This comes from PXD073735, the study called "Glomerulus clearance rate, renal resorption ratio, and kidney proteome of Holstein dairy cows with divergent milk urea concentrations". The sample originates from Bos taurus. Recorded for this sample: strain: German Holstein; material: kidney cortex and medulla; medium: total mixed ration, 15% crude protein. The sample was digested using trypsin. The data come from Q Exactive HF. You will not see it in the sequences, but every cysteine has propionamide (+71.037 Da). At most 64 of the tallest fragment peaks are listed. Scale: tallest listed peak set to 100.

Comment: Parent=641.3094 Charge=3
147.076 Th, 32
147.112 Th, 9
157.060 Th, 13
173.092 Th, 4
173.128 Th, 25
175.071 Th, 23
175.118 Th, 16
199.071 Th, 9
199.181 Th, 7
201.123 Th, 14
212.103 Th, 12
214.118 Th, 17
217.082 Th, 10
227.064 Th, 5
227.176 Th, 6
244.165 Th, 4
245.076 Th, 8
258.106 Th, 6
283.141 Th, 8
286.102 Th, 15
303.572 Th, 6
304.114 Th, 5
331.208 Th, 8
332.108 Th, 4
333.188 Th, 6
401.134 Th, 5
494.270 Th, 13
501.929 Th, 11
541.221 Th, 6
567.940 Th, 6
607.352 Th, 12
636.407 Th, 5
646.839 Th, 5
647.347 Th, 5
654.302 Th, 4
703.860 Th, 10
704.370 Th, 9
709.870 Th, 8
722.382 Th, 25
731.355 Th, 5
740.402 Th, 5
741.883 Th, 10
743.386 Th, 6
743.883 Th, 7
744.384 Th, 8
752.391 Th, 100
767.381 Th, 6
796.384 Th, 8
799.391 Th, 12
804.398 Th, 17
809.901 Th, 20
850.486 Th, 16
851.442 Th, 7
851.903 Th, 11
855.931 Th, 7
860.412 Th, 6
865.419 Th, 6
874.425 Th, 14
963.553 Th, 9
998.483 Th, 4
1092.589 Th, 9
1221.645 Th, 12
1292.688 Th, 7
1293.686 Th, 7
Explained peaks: {"175.118": "y(1)", "331.208": "y(3)", "494.270": "y(4)", "607.352": "y(5)", "722.382": "y(6)", "850.486": "y(7)", "963.553": "y(8)", "1092.589": "y(9)", "1221.645": "y(10)", "1292.688": "y(11)", "646.839": "y(11)++", "703.860": "y(12)++", "752.391": "y(13)++", "809.901": "y(14)++", "874.425": "y(15)++", "175.071": "b(2)", "304.114": "b(3)", "704.370": "y(6)-H2O", "743.386": "y(13)-H2O++", "743.883": "y(13)-NH3++", "865.419": "y(15)-H2O++", "157.060": "b(2)-H2O", "286.102": "b(3)-H2O", "401.134": "b(4)-H2O", "147.076": "a(2)", "199.071": "internal-SE-H2O", "212.103": "internal-PN", "217.082": "internal-SE", "227.064": "internal-ED-H2O", "245.076": "internal-ED", "283.141": "internal-PNA", "332.108": "internal-SED", "541.221": "internal-PNAEE", "654.302": "internal-PNAEEI", "744.384": "y(13)-NH3++ iso1", "1293.686": "y(11) iso1"}
Top hit: SSEDPNAEEIKDIYGVR
Confidence: 0.99
Modifications: none
Chemical formula: C81H128N22O32
Theoretical neutral mass: 1920.9065 Da
Precursor mass error: -0.1 ppm
Explained intensity: 67%
Backbone bonds with an ion: 14 of 16
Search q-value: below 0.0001
Organism: Bos taurus
Neutral mass: 1920.906 Da
Residues the ladder does not order: G15-V16